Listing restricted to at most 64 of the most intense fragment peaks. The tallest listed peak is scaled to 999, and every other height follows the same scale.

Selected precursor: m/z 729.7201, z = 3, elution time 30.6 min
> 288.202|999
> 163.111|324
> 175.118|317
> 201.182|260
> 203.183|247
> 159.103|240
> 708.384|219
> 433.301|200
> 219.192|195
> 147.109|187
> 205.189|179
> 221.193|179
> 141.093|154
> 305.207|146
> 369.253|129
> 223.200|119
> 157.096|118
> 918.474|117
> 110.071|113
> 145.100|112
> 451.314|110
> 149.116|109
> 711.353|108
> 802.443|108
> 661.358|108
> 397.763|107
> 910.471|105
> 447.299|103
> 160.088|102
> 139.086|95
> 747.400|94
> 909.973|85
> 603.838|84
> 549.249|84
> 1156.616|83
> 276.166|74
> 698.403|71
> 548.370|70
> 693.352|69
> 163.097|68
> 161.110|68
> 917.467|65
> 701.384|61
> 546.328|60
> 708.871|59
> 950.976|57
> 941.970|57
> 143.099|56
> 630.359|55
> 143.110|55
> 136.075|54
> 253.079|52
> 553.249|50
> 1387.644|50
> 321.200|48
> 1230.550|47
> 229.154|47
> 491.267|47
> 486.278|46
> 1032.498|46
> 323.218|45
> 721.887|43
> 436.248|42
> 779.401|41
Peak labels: 175.118 = y1+, 288.202 = y2+, 630.359 = y5+, 701.384 = y6+, 802.443 = y7+, 917.467 = y8+, 1032.498 = y9+, 369.253 = b1++, 397.763 = b2++, 447.299 = b3++, 693.352 = b7++, 779.401 = b9++, 1230.550 = y11-CH4SO+, 941.970 = b12-NH3++, 708.384 = parent-CH4SO+++
Candidate: (+304.21)-K(+304.21)GVM(+15.99)DDDTALNDIR
Conf.: 99%
Modifications: an iTRAQ 8-plex tag on the N-terminus, an iTRAQ 8-plex tag on K1 and oxidation on M4
Chemical formula: C77[13C]14H155N25[15N]2O32S
Precursor error: -3.6 ppm
Share of listed intensity explained: 32%
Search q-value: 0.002
Protein's organism: Penaeus vannamei
Specificity: one end was not made by the enzyme
Stretches of unproven order: M4-D5, L10-D12

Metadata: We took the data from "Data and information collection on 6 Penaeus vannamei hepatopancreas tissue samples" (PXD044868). Sample origin: Penaeus vannamei. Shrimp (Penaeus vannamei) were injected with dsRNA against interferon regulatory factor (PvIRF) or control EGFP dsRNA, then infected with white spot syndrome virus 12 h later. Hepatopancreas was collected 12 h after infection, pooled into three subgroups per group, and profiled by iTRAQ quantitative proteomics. Cleaved with trypsin. The mass spectrometer was Q Exactive HF.